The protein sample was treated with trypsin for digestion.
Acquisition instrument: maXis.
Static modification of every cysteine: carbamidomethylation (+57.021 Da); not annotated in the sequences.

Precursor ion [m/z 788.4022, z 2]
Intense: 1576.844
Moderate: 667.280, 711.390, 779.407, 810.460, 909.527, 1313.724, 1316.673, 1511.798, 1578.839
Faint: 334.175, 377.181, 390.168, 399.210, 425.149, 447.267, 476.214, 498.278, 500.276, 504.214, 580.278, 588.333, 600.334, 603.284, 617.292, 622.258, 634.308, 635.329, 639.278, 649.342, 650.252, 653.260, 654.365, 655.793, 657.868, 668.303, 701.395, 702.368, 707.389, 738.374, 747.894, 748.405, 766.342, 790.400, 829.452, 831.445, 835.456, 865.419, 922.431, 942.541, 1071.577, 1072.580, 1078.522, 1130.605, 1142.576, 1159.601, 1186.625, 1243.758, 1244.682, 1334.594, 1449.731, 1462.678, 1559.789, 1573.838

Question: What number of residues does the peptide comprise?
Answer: Number of residues: 14.

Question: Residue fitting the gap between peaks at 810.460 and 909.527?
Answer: The spacing comes out at 99.067. That corresponds to valine (V), residue mass 99.068.

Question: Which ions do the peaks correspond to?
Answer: 399.210 -> y3, 498.278 -> y4, 654.365 -> y6, 711.390 -> y7, 810.460 -> y8, 909.527 -> y9, 1072.580 -> y10, 1186.625 -> y11, 390.168 -> b3, 504.214 -> b4, 667.280 -> b5, 766.342 -> b6, 865.419 -> b7, 922.431 -> b8, 1078.522 -> b10, 650.252 -> b5-NH3, 1159.601 -> b11-H2O, 476.214 -> a4, 639.278 -> a5, 779.407 -> parent-H2O 2+, 425.149 -> int. M[Oxidation]NY

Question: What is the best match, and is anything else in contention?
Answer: LEM[Oxidation]NYVVGGVVSHR
Probability: 0.99
Probable second peptide in the scan: YVNKEIQNAVNGVK [z=2] - 377.181 -> b3, 701.395 -> y7, 829.452 -> y8, 942.541 -> y9, 1071.577 -> y10, 1313.724 -> y12